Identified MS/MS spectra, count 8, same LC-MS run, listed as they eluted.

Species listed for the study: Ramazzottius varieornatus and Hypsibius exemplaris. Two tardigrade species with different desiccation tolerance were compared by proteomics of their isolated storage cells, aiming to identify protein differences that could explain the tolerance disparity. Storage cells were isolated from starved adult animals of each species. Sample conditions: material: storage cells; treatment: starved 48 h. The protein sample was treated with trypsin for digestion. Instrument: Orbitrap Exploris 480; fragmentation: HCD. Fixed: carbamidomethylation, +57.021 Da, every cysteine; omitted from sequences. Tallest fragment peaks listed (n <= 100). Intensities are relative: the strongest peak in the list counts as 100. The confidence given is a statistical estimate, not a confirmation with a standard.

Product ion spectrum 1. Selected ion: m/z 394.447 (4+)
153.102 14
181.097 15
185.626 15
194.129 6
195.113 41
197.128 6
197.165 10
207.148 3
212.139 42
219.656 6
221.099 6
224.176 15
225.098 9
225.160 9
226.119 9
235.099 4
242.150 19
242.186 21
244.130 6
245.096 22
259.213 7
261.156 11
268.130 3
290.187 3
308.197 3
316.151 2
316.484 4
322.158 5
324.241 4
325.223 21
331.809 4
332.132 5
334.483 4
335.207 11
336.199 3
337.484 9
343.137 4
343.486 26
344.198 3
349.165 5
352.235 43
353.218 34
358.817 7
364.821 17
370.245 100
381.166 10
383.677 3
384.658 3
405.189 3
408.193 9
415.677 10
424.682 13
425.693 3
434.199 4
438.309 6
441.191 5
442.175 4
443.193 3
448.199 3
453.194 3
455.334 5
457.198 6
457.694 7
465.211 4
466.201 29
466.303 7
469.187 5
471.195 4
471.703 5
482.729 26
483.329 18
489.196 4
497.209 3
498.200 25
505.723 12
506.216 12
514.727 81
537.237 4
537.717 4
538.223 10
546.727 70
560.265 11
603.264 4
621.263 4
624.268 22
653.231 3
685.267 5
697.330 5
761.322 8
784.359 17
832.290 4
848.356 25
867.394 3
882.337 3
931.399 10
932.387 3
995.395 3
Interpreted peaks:
b3^2 185.626
b2-H2O 224.176
internal SH 225.098
b2-NH3 225.160
internal LQ 242.150
b2 242.186
y2-NH3 244.130
internal PM[Oxidation] 245.096
y2 261.156
y6-CH4SO^2 349.165
b3-H2O 352.235
b3-NH3 353.218
y9^3 364.821
b3 370.245
y6^2 381.166
y3 408.193
y7-H2O^2 415.677
y7^2 424.682
a4 455.334
y8-CH4SO^2 466.201
b4-NH3 466.303
internal PM[Oxidation]SH 469.187
b4 483.329
y8-H2O^2 489.196
y8^2 498.200
y9-CH4SO^2 514.727
y4 537.237
y9-H2O^2 537.717
y9^2 546.727
y5-CH4SO 560.265
y10^2 603.264
y5 624.268
y6-CH4SO 697.330
y6 761.322
y7-CH4SO 784.359
y7 848.356
y8-CH4SO 931.399
y8 995.395
Peptide call: KLQLPM[Oxidation]SHSEM[Oxidation]NK
Estimated confidence: very strong, 99%
Close rivals: nothing close
Backbone bonds with an ion: 10 of 12
Neutral mass: 1573.759 Da

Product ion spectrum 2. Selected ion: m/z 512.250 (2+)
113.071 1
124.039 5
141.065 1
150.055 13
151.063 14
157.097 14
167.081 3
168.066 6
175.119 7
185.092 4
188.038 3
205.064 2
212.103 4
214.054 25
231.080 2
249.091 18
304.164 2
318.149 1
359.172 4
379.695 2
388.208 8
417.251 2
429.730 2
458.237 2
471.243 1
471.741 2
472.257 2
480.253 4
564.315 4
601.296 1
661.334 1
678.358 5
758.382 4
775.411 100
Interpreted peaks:
y1 175.119
b2-CH4SO 185.092
internal PN 212.103
b2-H2O 231.080
b2 249.091
y2 304.164
a3 318.149
internal PNF 359.172
y6-NH3^2 379.695
y6^2 388.208
internal PNFI 472.257
precursor-CH4SO^2 480.253
y4 564.315
internal PNFIE 601.296
y5-NH3 661.334
y5 678.358
y6-NH3 758.382
y6 775.411
Peptide call: TM[Oxidation]PNFIER
Estimated confidence: very strong, 99%
Close rivals: nothing close
Backbone bonds with an ion: 5 of 7
Neutral mass: 1022.485 Da

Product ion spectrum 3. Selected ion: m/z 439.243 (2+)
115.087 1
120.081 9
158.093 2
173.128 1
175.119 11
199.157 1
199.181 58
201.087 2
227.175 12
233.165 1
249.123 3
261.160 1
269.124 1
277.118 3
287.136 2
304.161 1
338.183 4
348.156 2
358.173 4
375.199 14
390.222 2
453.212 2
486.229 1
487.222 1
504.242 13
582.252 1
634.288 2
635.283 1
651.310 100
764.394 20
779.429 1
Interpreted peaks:
Imm-F 120.081
y1-NH3 158.093
y1 175.119
a2 199.181
internal EA 201.087
b2 227.175
internal IF-CO 233.165
internal FE-CO 249.123
internal IF 261.160
internal FE 277.118
y2-NH3 287.136
y2 304.161
internal FEA 348.156
y3-NH3 358.173
y3 375.199
y4-H2O 486.229
y4 504.242
y5-NH3 634.288
y5 651.310
y6 764.394
Peptide call: IIFEAER
Estimated confidence: very strong, 99%
Close rivals: nothing close
Backbone bonds with an ion: 6 of 6
Neutral mass: 876.471 Da

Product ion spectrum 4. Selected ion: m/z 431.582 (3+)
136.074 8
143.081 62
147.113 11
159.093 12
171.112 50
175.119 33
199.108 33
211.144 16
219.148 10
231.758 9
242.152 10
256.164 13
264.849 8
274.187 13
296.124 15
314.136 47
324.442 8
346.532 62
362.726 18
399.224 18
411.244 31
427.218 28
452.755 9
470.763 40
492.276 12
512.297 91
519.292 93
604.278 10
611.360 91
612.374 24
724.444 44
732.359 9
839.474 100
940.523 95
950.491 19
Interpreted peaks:
b2 143.081
internal PT-CO 171.112
y1 175.119
internal PT 199.108
internal LP 211.144
b3 256.164
y2 274.187
internal PTD-H2O 296.124
internal PTD 314.136
y6^2 362.726
y3 411.244
internal LPTD 427.218
y8^2 470.763
y4 512.297
y9^2 519.292
y5 611.360
y6 724.444
y7 839.474
y8 940.523
Peptide call: AALPTDIVTHVR
Estimated confidence: very strong, 99%
Close rivals: nothing close
Backbone bonds with an ion: 10 of 11
Neutral mass: 1291.724 Da

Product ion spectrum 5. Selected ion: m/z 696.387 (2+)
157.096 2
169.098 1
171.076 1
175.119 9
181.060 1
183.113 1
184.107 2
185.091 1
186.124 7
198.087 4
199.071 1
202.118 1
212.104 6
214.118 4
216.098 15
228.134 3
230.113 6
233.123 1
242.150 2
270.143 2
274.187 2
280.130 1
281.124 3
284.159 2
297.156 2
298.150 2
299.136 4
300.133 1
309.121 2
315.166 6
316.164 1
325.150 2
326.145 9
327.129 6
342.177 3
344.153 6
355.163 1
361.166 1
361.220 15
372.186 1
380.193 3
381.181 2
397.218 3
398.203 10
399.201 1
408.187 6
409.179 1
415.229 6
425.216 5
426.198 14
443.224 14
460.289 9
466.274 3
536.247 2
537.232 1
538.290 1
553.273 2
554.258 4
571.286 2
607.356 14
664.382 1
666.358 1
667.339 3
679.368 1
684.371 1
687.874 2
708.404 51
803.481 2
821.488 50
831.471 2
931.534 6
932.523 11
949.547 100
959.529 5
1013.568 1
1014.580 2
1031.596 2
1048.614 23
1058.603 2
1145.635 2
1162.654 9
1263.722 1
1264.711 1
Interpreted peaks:
y1 175.119
internal NV-CO 186.124
internal TN-H2O 198.087
a3 202.118
b3-H2O 212.104
internal NV 214.118
internal TN 216.098
internal VQ 228.134
b3 230.113
internal QI 242.150
y2 274.187
internal TNV-H2O 297.156
internal TNV 315.166
a4 316.164
b4-H2O 326.145
b4-NH3 327.129
internal NVQ 342.177
b4 344.153
y3 361.220
a5 415.229
b5-H2O 425.216
b5-NH3 426.198
b5 443.224
y4 460.289
y8-H2O^2 466.274
b6-H2O 553.273
b6-NH3 554.258
b6 571.286
y5 607.356
b7-H2O 666.358
b7-NH3 667.339
b7 684.371
precursor-NH3^2 687.874
y6 708.404
y7-H2O 803.481
y7 821.488
y8-H2O 931.534
y8-NH3 932.523
y8 949.547
y9-NH3 1031.596
y9 1048.614
y10-NH3 1145.635
y10 1162.654
Peptide call: GATNVQITFVSVR
Estimated confidence: very strong, 99%
Close rivals: nothing close
Backbone bonds with an ion: 10 of 12
Neutral mass: 1390.759 Da

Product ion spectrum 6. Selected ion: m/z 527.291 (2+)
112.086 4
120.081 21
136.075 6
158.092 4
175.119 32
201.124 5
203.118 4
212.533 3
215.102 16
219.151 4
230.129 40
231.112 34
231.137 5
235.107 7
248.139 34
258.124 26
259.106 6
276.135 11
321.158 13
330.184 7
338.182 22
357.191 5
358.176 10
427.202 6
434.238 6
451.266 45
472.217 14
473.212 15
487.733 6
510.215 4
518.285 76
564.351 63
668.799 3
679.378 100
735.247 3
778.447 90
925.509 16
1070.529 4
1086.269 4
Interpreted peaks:
Imm-R-NH3 112.086
Imm-F 120.081
Imm-Y 136.075
y1-NH3 158.092
y1 175.119
internal VD 215.102
a2 248.139
b2-H2O 258.124
b2-NH3 259.106
b2 276.135
y2-NH3 321.158
y2 338.182
b3-H2O 357.191
b3-NH3 358.176
y3-NH3 434.238
y3 451.266
b4-H2O 472.217
precursor-H2O^2 518.285
y4 564.351
y5 679.378
y6 778.447
y7 925.509
Peptide call: QFVDILYR
Estimated confidence: very strong, 99%
Close rivals: nothing close
Backbone bonds with an ion: 7 of 7
Neutral mass: 1052.567 Da

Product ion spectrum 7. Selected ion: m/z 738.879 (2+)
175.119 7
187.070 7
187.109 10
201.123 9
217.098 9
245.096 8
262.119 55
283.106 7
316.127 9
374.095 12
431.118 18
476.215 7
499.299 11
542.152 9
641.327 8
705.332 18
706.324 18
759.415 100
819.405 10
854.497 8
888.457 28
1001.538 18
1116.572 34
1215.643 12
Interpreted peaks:
y1 175.119
b2 262.119
b4 476.215
y4 499.299
y6 759.415
y7 888.457
y8 1001.538
y9 1116.572
y10 1215.643
Peptide call: FNVDLEPYPNIR
Estimated confidence: very strong, 99%
Close rivals: nothing close
Backbone bonds with an ion: 7 of 11
Neutral mass: 1475.743 Da

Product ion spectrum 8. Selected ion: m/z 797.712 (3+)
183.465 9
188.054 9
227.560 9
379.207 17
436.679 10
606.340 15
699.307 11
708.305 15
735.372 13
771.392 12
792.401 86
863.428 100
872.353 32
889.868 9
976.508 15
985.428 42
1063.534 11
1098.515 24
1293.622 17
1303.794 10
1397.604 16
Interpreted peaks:
y3 379.207
b8^2 436.679
y5 606.340
b13-H2O^2 699.307
b13^2 708.305
y6 735.372
y7 792.401
y8 863.428
b8 872.353
y9 976.508
b9 985.428
y10 1063.534
b10 1098.515
y12 1293.622
b13-H2O 1397.604
Peptide call: ADDQGRNDLIDDSLAGENIFGR
Estimated confidence: strong, 90%
Close rivals: nothing close
Backbone bonds with an ion: 10 of 21
Neutral mass: 2390.114 Da